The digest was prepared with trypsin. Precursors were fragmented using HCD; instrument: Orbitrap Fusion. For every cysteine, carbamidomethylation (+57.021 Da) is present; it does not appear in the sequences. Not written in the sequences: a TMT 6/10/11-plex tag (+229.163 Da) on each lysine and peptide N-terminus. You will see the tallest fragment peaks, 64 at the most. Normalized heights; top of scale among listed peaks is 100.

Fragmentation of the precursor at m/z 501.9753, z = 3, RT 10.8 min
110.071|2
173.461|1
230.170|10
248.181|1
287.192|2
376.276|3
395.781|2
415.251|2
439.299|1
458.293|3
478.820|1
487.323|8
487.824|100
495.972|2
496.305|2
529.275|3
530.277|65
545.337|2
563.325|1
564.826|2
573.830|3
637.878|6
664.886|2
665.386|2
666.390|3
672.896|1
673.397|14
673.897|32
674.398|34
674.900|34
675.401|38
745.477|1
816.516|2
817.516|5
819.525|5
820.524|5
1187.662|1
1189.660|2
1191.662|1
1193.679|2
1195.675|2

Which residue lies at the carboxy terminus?
K = lysine.

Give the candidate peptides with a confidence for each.
GQDPSGKK [99%]

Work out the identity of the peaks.
y1 = 376.276 | y3²⁺ = 395.781 | y4²⁺ = 439.299 | y5²⁺ = 487.824 | y6²⁺ = 545.337 | b1 = 287.192 | b2 = 415.251 | b3 = 530.277 | b7²⁺ = 564.826 | y5-H2O²⁺ = 478.820 | p-H2O³⁺ = 495.972 | p-NH3³⁺ = 496.305 | cleaved tag = 230.170

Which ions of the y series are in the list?
y1, y3, y4, y5 and y6.

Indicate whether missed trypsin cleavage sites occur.
1, on the C-terminal side of K7.

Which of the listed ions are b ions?
b1, b2, b3 and b7.